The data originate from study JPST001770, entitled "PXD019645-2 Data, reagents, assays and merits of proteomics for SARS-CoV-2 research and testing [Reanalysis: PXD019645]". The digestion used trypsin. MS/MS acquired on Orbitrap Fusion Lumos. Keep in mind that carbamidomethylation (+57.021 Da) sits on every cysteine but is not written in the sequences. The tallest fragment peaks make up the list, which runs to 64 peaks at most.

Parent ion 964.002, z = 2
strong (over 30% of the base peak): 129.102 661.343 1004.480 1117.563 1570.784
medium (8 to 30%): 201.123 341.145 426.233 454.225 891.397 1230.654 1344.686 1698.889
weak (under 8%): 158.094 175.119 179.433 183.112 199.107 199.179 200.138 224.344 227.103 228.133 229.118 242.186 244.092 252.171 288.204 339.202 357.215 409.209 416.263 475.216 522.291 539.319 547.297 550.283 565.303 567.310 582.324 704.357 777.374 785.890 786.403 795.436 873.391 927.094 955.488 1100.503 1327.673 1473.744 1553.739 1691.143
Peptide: DLKPENILLDDNMQIR (0.99)
Molecular formula: C82H139N23O28S
Bond coverage: 13 of 15
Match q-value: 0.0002
Precursor neutral mass: 1925.989 Da
Order not fixed by the main ion series: D1-L2
Peak annotations: y1-NH3 at 158.094; y1 at 175.119; int. PE-CO at 199.107; int. NI-CO at 200.138; a2 at 201.123; int. PE at 227.103; int. NI at 228.133; b2 at 229.118; int. LK at 242.186; int. EN at 244.092; y2 at 288.204; b3-H2O at 339.202; int. PEN at 341.145; b3 at 357.215; y3 at 416.263; int. PENI at 454.225; y4 at 547.297; y9-H2O++ at 550.283; b5-H2O at 565.303; b10-H2O++ at 567.310; y5 at 661.343; y13-NH3++ at 777.374; y13++ at 785.890; y7-H2O at 873.391; y7 at 891.397; parent-NH3++ at 955.488; y8 at 1004.480; y9 at 1117.563; y10 at 1230.654; y11-NH3 at 1327.673; y11 at 1344.686; y12 at 1473.744; y13-NH3 at 1553.739; y13 at 1570.784; y14 at 1698.889